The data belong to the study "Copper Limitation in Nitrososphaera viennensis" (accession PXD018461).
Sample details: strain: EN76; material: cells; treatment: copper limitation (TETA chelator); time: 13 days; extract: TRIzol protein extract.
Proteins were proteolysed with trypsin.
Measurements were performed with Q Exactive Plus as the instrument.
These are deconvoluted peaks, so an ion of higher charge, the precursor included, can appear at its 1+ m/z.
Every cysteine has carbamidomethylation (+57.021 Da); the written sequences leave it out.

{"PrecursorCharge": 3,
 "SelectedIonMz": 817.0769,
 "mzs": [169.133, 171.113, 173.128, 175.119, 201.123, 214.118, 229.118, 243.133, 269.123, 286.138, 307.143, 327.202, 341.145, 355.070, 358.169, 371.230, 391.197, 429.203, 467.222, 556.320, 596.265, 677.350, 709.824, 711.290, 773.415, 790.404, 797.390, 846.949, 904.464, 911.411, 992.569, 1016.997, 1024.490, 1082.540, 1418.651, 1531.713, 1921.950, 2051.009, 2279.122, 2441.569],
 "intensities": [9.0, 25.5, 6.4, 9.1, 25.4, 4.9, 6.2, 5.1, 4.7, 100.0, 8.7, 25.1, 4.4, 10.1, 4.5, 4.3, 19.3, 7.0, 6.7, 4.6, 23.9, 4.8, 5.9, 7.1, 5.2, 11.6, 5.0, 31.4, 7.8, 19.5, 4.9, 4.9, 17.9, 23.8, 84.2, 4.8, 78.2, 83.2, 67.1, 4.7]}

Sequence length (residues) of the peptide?
The peptide is 21 residues long.

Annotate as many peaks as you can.
m/z 175.119: y1 +R
m/z 467.222: y3 +YE
m/z 596.265: y4 +E
m/z 711.290: y5 +D
m/z 911.411: y7 +SI
m/z 1024.490: y8 +L
m/z 790.404: y13(2+)
m/z 846.949: y14(2+) +I
m/z 904.464: y15(2+) +D
m/z 1921.950: y16 +N
m/z 2051.009: y17 +E
m/z 1082.540: y18(2+) +L
m/z 2279.122: y19 +D
m/z 171.113: b2 +GL
m/z 286.138: b3 +D
m/z 1016.997: y17-18(2+)
m/z 173.128: internal LS-28
m/z 201.123: internal LS
m/z 229.118: internal LD
m/z 243.133: internal LE

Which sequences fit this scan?
GLDLENDIGDRVKLSIDEYER (99%)

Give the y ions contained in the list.
y1, y3, y4, y5, y7, y8, y13, y14, y15, y16, y17, y18 and y19.

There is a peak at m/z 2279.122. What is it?
The ion observed at m/z 2279.122 is y19. It represents the last 19 residues (DLENDIGDRVKLSIDEYER), charge 1+.